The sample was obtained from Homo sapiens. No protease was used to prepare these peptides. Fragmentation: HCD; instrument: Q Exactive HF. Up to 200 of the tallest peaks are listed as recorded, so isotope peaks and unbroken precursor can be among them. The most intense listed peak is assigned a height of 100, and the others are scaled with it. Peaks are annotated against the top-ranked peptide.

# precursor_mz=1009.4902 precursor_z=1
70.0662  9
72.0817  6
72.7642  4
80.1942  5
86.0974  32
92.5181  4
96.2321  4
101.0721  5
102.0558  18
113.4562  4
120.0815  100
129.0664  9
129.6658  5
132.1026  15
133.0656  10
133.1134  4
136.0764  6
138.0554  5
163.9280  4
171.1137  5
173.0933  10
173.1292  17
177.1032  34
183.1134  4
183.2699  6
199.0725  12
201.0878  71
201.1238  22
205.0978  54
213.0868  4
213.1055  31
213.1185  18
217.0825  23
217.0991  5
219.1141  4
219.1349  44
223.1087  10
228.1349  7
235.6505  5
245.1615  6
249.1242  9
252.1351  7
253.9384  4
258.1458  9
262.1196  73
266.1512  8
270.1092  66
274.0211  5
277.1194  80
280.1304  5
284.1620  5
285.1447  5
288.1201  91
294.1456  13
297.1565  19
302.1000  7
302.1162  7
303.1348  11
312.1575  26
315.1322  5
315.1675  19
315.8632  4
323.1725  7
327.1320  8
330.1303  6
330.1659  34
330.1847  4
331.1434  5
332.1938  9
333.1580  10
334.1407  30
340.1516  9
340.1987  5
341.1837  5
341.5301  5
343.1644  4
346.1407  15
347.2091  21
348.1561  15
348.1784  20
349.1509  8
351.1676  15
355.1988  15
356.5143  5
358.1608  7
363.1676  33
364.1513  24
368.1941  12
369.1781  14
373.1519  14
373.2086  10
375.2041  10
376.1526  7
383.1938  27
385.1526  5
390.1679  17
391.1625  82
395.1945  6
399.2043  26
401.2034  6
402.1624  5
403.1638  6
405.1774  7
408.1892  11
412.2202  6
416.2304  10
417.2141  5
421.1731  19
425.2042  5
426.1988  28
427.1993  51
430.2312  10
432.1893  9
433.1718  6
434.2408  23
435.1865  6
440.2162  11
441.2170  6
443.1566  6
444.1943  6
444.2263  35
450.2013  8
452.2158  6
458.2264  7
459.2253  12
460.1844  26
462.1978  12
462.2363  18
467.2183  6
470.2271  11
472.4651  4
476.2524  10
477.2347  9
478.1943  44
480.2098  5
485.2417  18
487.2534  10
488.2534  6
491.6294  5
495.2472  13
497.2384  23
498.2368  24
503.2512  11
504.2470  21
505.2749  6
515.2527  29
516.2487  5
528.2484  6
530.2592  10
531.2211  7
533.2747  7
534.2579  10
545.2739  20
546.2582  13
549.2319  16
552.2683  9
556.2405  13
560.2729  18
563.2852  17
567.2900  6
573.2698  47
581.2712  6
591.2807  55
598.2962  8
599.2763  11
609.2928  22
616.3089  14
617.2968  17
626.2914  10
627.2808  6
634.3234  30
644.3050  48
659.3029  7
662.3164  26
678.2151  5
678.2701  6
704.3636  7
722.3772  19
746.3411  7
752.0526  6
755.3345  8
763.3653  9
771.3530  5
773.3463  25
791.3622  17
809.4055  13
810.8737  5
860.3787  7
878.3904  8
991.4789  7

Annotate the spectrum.
m/z 132.1026: y1+ +L
m/z 219.1349: y2+ +S
m/z 348.1784: y3+ +E
m/z 495.2472: y4+ +F
m/z 552.2683: y5+ +G
m/z 609.2928: y6+ +G
m/z 722.3772: y7+ +L
m/z 809.4055: y8+ +S
m/z 201.0878: b2+ +AE
m/z 288.1201: b3+ +S
m/z 401.2034: b4+ +L
m/z 458.2264: b5+ +G
m/z 515.2527: b6+ +G
m/z 662.3164: b7+ +F
m/z 791.3622: b8+ +E
m/z 878.3904: b9+ +S
m/z 201.1238: y2-H2O+
m/z 330.1659: y3-H2O+
m/z 477.2347: y4-H2O+
m/z 534.2579: y5-H2O+
m/z 591.2807: y6-H2O+
m/z 704.3636: y7-H2O+
m/z 440.2162: b5-H2O+
m/z 497.2384: b6-H2O+
m/z 644.3050: b7-H2O+
m/z 773.3463: b8-H2O+
m/z 860.3787: b9-H2O+
m/z 173.0933: a2+
m/z 373.2086: a4+
m/z 430.2312: a5+
m/z 487.2534: a6+
m/z 634.3234: a7+
m/z 763.3653: a8+
m/z 991.4789: precursor-H2O+
m/z 228.1349: int LGG
m/z 258.1458: int SLG
m/z 262.1196: int GGF
m/z 315.1675: int SLGG
m/z 334.1407: int GFE
m/z 346.1407: int FES-H2O
m/z 364.1513: int FES
m/z 375.2041: int LGGF
m/z 391.1625: int GGFE
m/z 421.1731: int GFES
m/z 86.0974: immonium L/I
m/z 102.0558: immonium E
m/z 120.0815: immonium F
m/z 441.2170: b5-H2O+ isotope
m/z 488.2534: a6+ isotope

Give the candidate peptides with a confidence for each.
AESLGGFESL [0.99]

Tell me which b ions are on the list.
b2, b3, b4, b5, b6, b7, b8 and b9.

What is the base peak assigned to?
Ion immonium F is the peak at m/z 120.0815: the immonium ion of phenylalanine.

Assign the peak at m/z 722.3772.
You are looking at y7+ at m/z 722.3772, which corresponds to the last 7 residues (LGGFESL), charge 1+.